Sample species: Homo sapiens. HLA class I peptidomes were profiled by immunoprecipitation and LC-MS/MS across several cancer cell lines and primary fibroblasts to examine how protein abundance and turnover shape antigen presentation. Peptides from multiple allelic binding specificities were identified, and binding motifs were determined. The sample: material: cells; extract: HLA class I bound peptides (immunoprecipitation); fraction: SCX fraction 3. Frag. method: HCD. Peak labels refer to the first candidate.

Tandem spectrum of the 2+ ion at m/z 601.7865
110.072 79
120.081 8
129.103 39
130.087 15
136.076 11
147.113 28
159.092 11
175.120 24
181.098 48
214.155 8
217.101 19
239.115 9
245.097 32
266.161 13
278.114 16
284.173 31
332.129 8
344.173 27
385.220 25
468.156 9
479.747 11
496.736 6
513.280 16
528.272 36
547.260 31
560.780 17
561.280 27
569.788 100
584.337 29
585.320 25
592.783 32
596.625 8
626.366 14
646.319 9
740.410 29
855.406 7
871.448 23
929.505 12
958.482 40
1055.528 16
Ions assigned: 147.113 [y1 +K] | 284.173 [y2 +H] | 385.220 [y3 +T] | 513.280 [y4 +Q] | 626.366 [y5 +I] | 740.410 [y6 +N] | 871.448 [y7 +M] | 958.482 [y8 +S] | 479.747 [y8²⁺] | 1055.528 [y9 +P] | 528.272 [y9²⁺] | 245.097 [b2 +M[+15.9949]P] | 332.129 [b3 +S] | 129.103 [y1-H2O] | 130.087 [y1-NH3] | 266.161 [y2-H2O] | 181.098 [b2-CH4SO] | 855.406 [b8-CH4SO] | 217.101 [a2] | 569.788 [precursor-CH4SO²⁺] | 592.783 [precursor-H2O²⁺] | 239.115 [int TH] | 110.072 [imm(H)]
Likeliest peptide: M[+15.9949]PSMNIQTHK
Reliability: confident
Lower-ranked matches: n/a
PTMs: oxidation on M1
Theoretical neutral mass: 1201.5584 Da
Precursor error: +0.1 ppm
Matched intensity: 71%
Backbone bonds with an ion: 9 of 9
Protein match: Neuroblast differentiation-associated protein AHNAK (AHNAK, Q09666)
Protein positions: 1569-1578
Precursor neutral mass: 1201.558 Da
Order not shown by the fragments: none